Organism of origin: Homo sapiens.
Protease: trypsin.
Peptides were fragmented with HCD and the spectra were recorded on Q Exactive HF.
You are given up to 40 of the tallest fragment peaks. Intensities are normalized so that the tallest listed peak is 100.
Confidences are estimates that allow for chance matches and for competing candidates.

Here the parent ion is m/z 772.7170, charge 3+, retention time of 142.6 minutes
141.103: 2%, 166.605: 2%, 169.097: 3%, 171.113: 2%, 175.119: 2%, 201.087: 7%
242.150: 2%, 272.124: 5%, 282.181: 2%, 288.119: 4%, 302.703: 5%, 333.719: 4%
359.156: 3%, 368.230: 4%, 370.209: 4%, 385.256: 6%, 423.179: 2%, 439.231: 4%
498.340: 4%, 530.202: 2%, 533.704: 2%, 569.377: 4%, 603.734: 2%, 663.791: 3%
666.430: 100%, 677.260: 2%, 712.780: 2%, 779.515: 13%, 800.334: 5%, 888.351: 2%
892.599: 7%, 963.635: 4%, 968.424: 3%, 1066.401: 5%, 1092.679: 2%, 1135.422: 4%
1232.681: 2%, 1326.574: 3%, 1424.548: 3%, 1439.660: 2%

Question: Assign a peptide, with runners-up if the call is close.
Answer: VAAQS(ph)PPS(ph)PASAEALLPALPLR
Conf.: 99%
Next best: -

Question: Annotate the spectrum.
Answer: 141.103 int. PA-CO | 169.097 int. PA | 171.113 b2 | 175.119 y1 | 201.087 int. AE | 242.150 b3 | 272.124 int. AEA | 282.181 int. LPA | 288.119 int. SAE | 333.719 y6²⁺ | 359.156 int. ASAE | 368.230 y3-NH3 | 370.209 b4 | 385.256 y3 | 439.231 b5-H3PO4 | 498.340 y4 | 530.202 int. PPS(ph)PA | 569.377 y5 | 666.430 y6 | 779.515 y7 | 800.334 b8-H3PO4 | 892.599 y8 | 963.635 y9 | 968.424 b10-H3PO4 | 1066.401 b10 | 1092.679 y10 | 1135.422 b11-H2O | 1326.574 b14-H3PO4 | 1424.548 b14 | 1439.660 b15-H3PO4

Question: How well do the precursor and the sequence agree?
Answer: We calculate m/z 772.7182, so the error is -1.6 ppm.

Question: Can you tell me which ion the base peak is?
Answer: The m/z 666.430 peak is y6, meaning the last 6 residues (PALPLR), charge 1+.

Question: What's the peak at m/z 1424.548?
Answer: Ion: b14. m/z: 1424.548. Corresponds to the first 14 residues (VAAQSPPSPASAEA), charge 1+.

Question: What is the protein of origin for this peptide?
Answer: Centrosomal protein of 170 kDa protein B (CEP170B, Q9Y4F5), residues 1541 to 1562.